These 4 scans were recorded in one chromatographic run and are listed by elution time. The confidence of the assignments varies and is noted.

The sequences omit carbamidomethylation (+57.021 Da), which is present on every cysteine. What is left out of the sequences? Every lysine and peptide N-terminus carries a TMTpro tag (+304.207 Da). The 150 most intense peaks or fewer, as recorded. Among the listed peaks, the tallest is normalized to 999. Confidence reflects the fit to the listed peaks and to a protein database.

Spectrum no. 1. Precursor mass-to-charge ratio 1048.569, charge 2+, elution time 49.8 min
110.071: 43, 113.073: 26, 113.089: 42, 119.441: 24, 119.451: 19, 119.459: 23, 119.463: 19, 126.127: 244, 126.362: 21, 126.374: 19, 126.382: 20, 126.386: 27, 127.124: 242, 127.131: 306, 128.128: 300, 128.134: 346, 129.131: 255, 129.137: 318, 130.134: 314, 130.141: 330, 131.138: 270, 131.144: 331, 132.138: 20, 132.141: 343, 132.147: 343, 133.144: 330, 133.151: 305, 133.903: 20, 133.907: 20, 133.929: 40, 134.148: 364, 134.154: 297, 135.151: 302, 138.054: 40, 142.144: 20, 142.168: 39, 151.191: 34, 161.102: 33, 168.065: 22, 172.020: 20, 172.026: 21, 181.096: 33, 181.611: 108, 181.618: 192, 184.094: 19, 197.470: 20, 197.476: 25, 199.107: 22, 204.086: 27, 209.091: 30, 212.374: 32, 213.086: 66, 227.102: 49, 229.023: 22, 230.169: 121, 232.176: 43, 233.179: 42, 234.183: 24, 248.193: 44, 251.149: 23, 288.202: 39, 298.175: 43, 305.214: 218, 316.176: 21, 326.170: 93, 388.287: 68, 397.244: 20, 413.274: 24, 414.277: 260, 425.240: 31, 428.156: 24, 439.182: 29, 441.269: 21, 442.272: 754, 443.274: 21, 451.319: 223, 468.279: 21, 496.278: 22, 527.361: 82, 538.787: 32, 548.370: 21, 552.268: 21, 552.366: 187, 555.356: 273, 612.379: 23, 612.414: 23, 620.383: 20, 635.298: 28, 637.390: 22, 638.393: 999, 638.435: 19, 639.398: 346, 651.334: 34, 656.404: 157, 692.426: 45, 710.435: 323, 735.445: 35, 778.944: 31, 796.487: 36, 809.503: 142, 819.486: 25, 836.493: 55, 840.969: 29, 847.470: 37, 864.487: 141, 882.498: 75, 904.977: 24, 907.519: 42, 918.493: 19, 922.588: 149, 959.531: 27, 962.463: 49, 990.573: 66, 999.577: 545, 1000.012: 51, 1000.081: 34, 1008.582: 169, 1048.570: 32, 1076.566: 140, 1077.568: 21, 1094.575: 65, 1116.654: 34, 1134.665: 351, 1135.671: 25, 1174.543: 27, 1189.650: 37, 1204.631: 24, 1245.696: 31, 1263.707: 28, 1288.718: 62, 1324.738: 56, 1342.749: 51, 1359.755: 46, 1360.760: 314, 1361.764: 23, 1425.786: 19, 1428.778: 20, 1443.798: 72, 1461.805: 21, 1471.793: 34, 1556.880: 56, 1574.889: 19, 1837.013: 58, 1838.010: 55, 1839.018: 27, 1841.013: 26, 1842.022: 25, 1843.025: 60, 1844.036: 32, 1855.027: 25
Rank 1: HLT[+79.9663]PEPDIVASTK
Assignment confidence: firm, 99%
Assigned peaks: b3-H3PO4 at 638.393, b1 at 442.272, precursor-H3PO4(2+) at 999.577, reporter ion at 134.148, y8 at 1134.665, reporter ion at 128.134, b3-H3PO4 iso1 at 639.398, reporter ion at 132.147, reporter ion at 132.141, reporter ion at 131.144, reporter ion at 133.144, reporter ion at 130.141, y4 at 710.435, reporter ion at 129.137, reporter ion at 130.134, y10 at 1360.760, reporter ion at 127.131, reporter ion at 133.151, reporter ion at 135.151, reporter ion at 128.128, reporter ion at 134.154, b2 at 555.356, reporter ion at 131.138, a1 at 414.277, reporter ion at 129.131, reporter ion at 126.127, reporter ion at 127.124, y1 at 451.319, tag ion at 305.214, y2 at 552.366, y6 at 922.588, y5 at 809.503, b5-H3PO4 at 864.487, b7-H3PO4 at 1076.566, int. PDI at 326.170, a2 at 527.361, y11-H3PO4 at 1443.798, int. PD at 213.086, b9-H3PO4 at 1288.718, y12-H3PO4 at 1556.880, y10-H2O at 1342.749, b5 at 962.463, int. PE at 227.102, b10-H3PO4 at 1359.755, y4-H2O at 692.426, imm(H) at 110.071, b8-H3PO4 at 1189.650, b4-H3PO4 at 735.445, precursor-H3PO4(2+) iso1 at 1000.081, y8-H2O at 1116.654, int. PEPDIV at 651.334, b7-H3PO4(2+) at 538.787, precursor(2+) at 1048.570, y12-H3PO4(2+) at 778.944, int. PDIV at 425.240, y9-H2O at 1245.696, int. PE-H2O at 209.091, int. PEPD at 439.182, y9 at 1263.707, b7 at 1174.543, y8 iso1 at 1135.671, y10 iso1 at 1361.764, int. PE-CO at 199.107, int. PDIVA at 496.278, int. PEPDI at 552.268, b7-H3PO4 iso1 at 1077.568, b1 iso1 at 443.274, reporter ion at 132.138

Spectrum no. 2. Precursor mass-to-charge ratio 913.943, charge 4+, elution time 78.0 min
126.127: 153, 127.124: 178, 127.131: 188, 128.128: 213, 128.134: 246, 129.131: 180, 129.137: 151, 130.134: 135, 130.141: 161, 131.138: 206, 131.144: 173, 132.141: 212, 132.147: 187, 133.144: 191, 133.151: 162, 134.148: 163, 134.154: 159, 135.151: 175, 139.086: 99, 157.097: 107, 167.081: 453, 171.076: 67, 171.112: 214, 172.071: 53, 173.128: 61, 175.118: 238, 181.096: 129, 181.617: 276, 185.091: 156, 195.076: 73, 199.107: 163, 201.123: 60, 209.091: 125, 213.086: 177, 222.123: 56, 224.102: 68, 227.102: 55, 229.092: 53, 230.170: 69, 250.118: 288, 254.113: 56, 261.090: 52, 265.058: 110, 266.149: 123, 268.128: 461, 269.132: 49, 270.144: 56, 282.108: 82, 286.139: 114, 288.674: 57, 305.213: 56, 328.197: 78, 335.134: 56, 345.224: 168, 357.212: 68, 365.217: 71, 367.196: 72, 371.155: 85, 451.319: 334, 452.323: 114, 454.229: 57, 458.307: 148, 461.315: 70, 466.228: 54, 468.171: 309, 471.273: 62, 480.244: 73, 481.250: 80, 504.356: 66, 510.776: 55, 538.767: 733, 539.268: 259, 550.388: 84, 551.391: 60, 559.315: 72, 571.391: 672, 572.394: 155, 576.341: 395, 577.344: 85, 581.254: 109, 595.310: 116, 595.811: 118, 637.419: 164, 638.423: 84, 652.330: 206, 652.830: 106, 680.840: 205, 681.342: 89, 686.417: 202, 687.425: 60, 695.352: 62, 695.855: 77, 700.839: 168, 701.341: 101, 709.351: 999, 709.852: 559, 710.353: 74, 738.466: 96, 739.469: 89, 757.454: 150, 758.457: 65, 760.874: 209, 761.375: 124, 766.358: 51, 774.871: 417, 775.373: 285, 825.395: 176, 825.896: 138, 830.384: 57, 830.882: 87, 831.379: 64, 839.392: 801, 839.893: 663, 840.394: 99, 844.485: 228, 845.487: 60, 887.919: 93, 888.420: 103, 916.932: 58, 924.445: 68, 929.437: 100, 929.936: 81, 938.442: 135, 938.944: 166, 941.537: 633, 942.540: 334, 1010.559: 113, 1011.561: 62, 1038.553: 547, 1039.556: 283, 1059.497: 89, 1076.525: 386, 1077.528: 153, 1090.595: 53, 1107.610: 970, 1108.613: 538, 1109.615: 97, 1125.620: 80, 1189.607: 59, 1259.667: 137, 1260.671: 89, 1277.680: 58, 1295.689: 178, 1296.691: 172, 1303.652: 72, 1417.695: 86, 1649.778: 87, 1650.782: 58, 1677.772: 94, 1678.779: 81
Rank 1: RDPSSNDINGGMEPTPSTVSTPS[+79.9663]PSADLLGLR
Assignment confidence: good, 95%
Assigned peaks: b11(2+) at 709.351, y11-H3PO4 at 1107.610, b13(2+) at 839.392, b7(2+) at 538.767, y5 at 571.391, b13(2+) iso1 at 839.893, y9 at 941.537, b11(2+) iso1 at 709.852, y11-H3PO4 iso1 at 1108.613, int. TPS-H2O at 268.128, int. PS-H2O at 167.081, b12(2+) at 774.871, b2 at 576.341, b7 at 1076.525, y9 iso1 at 942.540, b12(2+) iso1 at 775.373, b7(2+) iso1 at 539.268, reporter ion at 128.134, y1 at 175.118, y8 at 844.485, int. LG at 171.112, reporter ion at 128.128, reporter ion at 132.141, b9(2+) at 652.330, reporter ion at 131.138, b10(2+) at 680.840, y6 at 686.417, reporter ion at 133.144, reporter ion at 127.131, reporter ion at 132.147, reporter ion at 129.131, y13-H3PO4 at 1295.689, reporter ion at 127.124, int. DP at 213.086, reporter ion at 135.151, reporter ion at 131.144, y13-H3PO4 iso1 at 1296.691, y3 at 345.224, b11-NH3(2+) at 700.839, b15(2+) iso1 at 938.944, int. PT at 199.107, reporter ion at 134.148, reporter ion at 133.151, reporter ion at 130.141, reporter ion at 134.154, int. PS at 185.091, y5 iso1 at 572.394, b7 iso1 at 1077.528, reporter ion at 126.127, reporter ion at 129.137, y7 at 757.454, y4 at 458.307, b15(2+) at 938.442, reporter ion at 130.134, int. PT-H2O at 181.096, int. EP-H2O at 209.091, b8(2+) iso1 at 595.811, b8(2+) at 595.310, int. TPS at 286.139, y10-H3PO4 at 1010.559, int. PS[+79.9663] at 265.058, int. PS-CO at 157.097, b9(2+) iso1 at 652.830, b14(2+) iso1 at 888.420, b11-NH3(2+) iso1 at 701.341, b15-H2O(2+) at 929.437, b13(2+) iso2 at 840.394, y11-H3PO4 iso2 at 1109.615, b13 at 1677.772, b14(2+) at 887.919, b10(2+) iso1 at 681.342, b7-NH3 at 1059.497, a13 at 1649.778, b13-NH3(2+) at 830.882, b11 at 1417.695, b2 iso1 at 577.344, int. PSAD at 371.155, b15-H2O(2+) iso1 at 929.936, b13 iso1 at 1678.779, b6(2+) at 481.250, y3-NH3 at 328.197, b11(2+) iso2 at 710.353, b9 at 1303.652, b2-NH3 at 559.315, b1 at 461.315, y7 iso1 at 758.457, b13-NH3(2+) iso1 at 831.379, y10-H3PO4 iso1 at 1011.561, y9(2+) at 471.273, int. TV-CO at 173.128, int. TV at 201.123, y6 iso1 at 687.425, y8 iso1 at 845.487, b8 at 1189.607, a13 iso1 at 1650.782, b13-H2O(2+) at 830.384, b2(2+) at 288.674, tag ion at 305.213, int. EP at 227.102, int. NGG at 229.092, int. NG at 172.071, int. ME at 261.090, b12-NH3(2+) at 766.358, int. TPS-H2O iso1 at 269.132

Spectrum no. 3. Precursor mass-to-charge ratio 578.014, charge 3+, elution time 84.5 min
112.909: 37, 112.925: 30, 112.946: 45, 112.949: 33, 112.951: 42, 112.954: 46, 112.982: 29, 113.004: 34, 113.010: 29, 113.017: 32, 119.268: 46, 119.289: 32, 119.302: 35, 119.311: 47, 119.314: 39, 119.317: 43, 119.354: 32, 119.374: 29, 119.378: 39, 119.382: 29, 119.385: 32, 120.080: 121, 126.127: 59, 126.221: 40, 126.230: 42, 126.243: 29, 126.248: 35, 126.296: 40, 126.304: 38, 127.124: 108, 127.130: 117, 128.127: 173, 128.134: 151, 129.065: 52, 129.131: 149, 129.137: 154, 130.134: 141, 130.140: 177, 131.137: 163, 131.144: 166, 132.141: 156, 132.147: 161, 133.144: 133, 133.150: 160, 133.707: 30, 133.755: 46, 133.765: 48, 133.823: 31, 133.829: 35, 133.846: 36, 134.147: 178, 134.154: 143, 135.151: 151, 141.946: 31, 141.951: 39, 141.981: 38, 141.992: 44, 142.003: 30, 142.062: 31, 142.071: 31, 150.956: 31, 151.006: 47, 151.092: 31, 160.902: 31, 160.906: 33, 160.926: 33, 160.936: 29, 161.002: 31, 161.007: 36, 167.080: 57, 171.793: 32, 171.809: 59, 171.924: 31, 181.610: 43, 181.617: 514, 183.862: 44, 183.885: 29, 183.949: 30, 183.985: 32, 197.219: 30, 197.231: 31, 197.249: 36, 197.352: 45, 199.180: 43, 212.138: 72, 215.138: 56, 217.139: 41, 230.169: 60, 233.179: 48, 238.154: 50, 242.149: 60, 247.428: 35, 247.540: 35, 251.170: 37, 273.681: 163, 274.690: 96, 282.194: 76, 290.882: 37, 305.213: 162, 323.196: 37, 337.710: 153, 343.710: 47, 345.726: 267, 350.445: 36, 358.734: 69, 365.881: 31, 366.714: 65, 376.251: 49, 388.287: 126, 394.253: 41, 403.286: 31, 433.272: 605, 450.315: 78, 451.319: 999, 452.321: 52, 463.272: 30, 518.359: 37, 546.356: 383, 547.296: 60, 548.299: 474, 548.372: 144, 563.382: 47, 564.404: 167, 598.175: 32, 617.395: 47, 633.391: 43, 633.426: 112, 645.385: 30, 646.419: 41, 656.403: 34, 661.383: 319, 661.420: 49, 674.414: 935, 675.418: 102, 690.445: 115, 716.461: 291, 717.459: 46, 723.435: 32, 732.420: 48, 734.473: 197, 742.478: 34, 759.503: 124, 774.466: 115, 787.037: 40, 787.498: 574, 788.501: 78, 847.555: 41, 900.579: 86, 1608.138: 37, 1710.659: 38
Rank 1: QLQLITS[+79.9663]LK
Assignment confidence: fair, 75%
Alternative assignments: QLQLIT[+79.9663]SLK [speculative, 20%]
Localization is not certain.
Assigned peaks for the leading candidate: y1 at 451.319, b3 at 674.414, b1 at 433.272, b4 at 787.498, b2 at 546.356, y4-H3PO4 at 734.473, reporter ion at 134.147, reporter ion at 130.140, reporter ion at 128.127, y2 at 564.404, reporter ion at 131.144, reporter ion at 131.137, tag ion at 305.213, reporter ion at 132.147, reporter ion at 133.150, reporter ion at 132.141, reporter ion at 129.137, reporter ion at 135.151, reporter ion at 128.134, reporter ion at 129.131, reporter ion at 134.154, reporter ion at 130.134, reporter ion at 133.144, a4 at 759.503, reporter ion at 127.130, y3-H3PO4 at 633.426, reporter ion at 127.124, b3 iso1 at 675.418, b5 at 900.579, b4 iso1 at 788.501, int. LQ at 242.149, reporter ion at 126.127, int. IT at 215.138, y1 iso1 at 452.321, y5-H3PO4 at 847.555, a3 at 646.419, a2 at 518.359, b3-H2O at 656.403

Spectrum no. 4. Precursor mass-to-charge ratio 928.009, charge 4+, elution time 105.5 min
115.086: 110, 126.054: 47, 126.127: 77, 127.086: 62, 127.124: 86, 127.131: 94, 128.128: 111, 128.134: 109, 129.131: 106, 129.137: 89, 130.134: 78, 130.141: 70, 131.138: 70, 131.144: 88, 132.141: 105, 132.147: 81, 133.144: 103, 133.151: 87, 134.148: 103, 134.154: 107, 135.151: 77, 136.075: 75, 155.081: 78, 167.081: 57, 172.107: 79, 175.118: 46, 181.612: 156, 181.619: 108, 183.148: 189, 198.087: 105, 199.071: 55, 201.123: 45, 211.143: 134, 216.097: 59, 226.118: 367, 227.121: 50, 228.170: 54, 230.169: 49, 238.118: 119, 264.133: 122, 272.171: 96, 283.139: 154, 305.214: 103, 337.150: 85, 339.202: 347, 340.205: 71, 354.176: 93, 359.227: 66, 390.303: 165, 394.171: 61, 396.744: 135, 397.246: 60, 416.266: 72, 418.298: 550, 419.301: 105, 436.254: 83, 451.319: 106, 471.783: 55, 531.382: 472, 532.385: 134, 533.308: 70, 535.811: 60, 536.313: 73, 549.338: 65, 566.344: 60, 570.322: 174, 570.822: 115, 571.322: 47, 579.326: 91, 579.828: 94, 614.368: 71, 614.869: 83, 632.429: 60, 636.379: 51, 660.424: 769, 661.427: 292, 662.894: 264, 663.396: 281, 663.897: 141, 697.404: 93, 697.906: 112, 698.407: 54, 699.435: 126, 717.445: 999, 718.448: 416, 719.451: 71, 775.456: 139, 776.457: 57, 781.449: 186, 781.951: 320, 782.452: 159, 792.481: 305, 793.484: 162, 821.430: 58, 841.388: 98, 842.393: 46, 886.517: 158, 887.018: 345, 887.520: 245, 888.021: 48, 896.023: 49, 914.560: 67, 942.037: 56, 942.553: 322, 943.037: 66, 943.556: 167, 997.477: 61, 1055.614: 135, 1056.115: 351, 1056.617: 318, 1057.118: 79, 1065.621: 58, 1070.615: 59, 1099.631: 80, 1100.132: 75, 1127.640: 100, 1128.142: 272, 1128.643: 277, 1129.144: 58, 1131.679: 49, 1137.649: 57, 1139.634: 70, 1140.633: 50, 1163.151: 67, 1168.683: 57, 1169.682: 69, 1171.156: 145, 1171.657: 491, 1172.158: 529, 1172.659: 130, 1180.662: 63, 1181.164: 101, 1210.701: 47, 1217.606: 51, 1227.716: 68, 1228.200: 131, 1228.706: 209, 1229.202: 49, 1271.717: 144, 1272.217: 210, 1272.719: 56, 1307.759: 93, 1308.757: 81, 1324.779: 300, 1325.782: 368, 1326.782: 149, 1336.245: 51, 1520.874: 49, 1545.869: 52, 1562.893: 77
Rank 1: ILEGPQQSLSGSPLQPIPAS[+79.9663]PPPQIPPGLRPR
Assignment confidence: firm, 99%
Assigned peaks: b4 at 717.445, b3 at 660.424, b1 at 418.298, b2 at 531.382, b4 iso1 at 718.448, y12 iso1 at 1325.782, int. PQ at 226.118, int. PLQ at 339.202, b6 at 942.553, y15-H3PO4(2+) iso1 at 781.951, y7 at 792.481, y12 at 1324.779, b3 iso1 at 661.427, y12(2+) iso1 at 663.396, y12(2+) at 662.894, int. PL-CO at 183.148, y15-H3PO4(2+) at 781.449, b6 iso1 at 943.556, a1 at 390.303, y7 iso1 at 793.484, y15-H3PO4(2+) iso2 at 782.452, y17-H3PO4(2+) at 886.517, int. GPQ at 283.139, y12 iso2 at 1326.782, y23-H3PO4(2+) at 1171.156, y12(2+) iso2 at 663.897, y7-NH3 at 775.456, y7(2+) at 396.744, y20-H3PO4(2+) at 1055.614, b2 iso1 at 532.385, int. PL at 211.143, b4-H2O at 699.435, y13-H3PO4(2+) iso1 at 697.906, reporter ion at 128.128, reporter ion at 128.134, reporter ion at 134.154, reporter ion at 129.131, reporter ion at 132.141, int. QS-H2O at 198.087, b1 iso1 at 419.301, reporter ion at 133.144, reporter ion at 134.148, tag ion at 305.214, y22-H3PO4(2+) at 1127.640, y2 at 272.171, reporter ion at 127.131, int. PQQ at 354.176, y12-NH3 at 1307.759, y13-H3PO4(2+) at 697.404, reporter ion at 129.137, reporter ion at 131.144, reporter ion at 133.151, reporter ion at 127.124, int. PLQP at 436.254, y11(2+) iso1 at 614.869, reporter ion at 132.147, y12-NH3 iso1 at 1308.757, reporter ion at 130.134, int. GP at 155.081, reporter ion at 135.151, reporter ion at 126.127, b4 iso2 at 719.451, y11(2+) at 614.368, int. PLQ iso1 at 340.205, b8-H2O at 1139.634, int. PPPQI at 533.308, reporter ion at 131.138, reporter ion at 130.141, a6 at 914.560, int. PLQPI at 549.338, int. GP-CO at 127.086, y7(2+) iso1 at 397.246, a3 at 632.429, b7 at 1070.615, int. QS at 216.097, y15-H2O(2+) at 821.430, y7-NH3 iso1 at 776.457, y13-H3PO4(2+) iso2 at 698.407, int. PQ iso1 at 227.121, b8-H2O iso1 at 1140.633, y11-NH3 at 1210.701, y1 at 175.118, int. SL at 201.123

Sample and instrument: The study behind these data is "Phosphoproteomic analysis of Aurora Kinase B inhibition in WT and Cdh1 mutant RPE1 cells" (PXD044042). Sample species: Homo sapiens. Sample details: strain: RPE1; material: cells; tmt mix: wild type and Cdh1 mutant, barasertib and untreated. Protease for the digest: trypsin. MS/MS on Orbitrap Eclipse, fragmentation by HCD.